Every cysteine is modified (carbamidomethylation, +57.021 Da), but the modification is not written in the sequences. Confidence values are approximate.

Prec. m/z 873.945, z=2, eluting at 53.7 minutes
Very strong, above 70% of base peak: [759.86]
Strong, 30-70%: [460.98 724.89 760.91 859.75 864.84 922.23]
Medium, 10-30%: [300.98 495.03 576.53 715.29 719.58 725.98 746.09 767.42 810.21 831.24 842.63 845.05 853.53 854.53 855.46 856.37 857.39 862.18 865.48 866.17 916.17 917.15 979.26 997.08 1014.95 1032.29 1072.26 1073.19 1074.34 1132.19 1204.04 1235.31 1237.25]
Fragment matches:
- y(3), 300.98
- y(4), 460.98
- b(5)-NH3, 495.03
- y(7), 746.09
- y(16)++, 810.21
- b(8), 831.24
- prec-H2O++, 864.84
- y(9), 916.17
- y(11), 1072.26
- y(11) iso1, 1073.19
- y(12), 1235.31
Shortlist:
1. QALQAYGVAVDAVCPGK (prob. 99%)
Formula: C76H123N21O24S | Calculated mass: 1745.8771 Da | Explained intensity: 28% | Cleavages seen: 7 of 16 | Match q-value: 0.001 | Precursor neutral mass: 1745.875 Da | Cleavage: one end was not made by the enzyme | Order not shown by the fragments: A2-A5, G7-V8, A9-V10, D11-V13, P15-K17

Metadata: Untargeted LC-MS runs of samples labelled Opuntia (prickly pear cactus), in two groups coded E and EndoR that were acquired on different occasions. Digestion was done with trypsin. How were the ions fragmented? By CID. Fragments were measured at unit resolution, so match them within 0.5 m/z.